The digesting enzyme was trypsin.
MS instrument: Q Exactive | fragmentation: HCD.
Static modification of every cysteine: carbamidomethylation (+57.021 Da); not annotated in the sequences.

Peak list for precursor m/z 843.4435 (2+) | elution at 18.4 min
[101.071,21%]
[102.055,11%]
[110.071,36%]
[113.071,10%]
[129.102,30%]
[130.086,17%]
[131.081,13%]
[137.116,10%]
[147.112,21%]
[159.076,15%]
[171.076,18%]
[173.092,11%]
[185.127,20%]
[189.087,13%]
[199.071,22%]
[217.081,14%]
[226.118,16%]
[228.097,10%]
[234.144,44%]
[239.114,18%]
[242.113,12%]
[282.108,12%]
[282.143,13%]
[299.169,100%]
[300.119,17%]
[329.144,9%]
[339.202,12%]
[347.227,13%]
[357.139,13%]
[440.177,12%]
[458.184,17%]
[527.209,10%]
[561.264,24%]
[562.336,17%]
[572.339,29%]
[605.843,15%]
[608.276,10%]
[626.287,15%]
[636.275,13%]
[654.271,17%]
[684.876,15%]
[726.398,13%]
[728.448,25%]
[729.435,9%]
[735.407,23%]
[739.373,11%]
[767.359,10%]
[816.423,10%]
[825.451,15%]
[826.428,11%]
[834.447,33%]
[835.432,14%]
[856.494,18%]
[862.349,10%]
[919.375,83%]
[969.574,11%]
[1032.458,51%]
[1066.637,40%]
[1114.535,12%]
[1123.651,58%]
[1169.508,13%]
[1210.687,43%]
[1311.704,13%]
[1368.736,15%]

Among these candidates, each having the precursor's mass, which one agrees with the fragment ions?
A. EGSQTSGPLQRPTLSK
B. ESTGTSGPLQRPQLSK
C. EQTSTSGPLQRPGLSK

Answer: B, ESTGTSGPLQRPQLSK. Counting the matched b and y ions gives 3 for A, 17 for B and 3 for C.

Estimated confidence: near certain
Assigned peaks: imm Q = 101.071; a1 = 102.055; y1-H2O = 129.102; y1-NH3 = 130.086; int(TG-CO) = 131.081; y1 = 147.112; int(TG) = 159.076; a2 = 189.087; b2-H2O = 199.071; b2 = 217.081; int(PQ) = 226.118; y2 = 234.144; int(SGP) = 242.113; b3-H2O = 300.119; int(PLQ) = 339.202; y3 = 347.227; b4-H2O = 357.139; b5-H2O = 458.184; y10(2+) = 562.336; y5 = 572.339; y11(2+) = 605.843; y13(2+) = 684.876; y14-H2O(2+) = 726.398; y6 = 728.448; y14(2+) = 735.407; parent-H2O(2+) = 834.447; y7 = 856.494; y8 = 969.574; y9 = 1066.637; b11 = 1114.535; y10 = 1123.651; y11 = 1210.687; y13 = 1368.736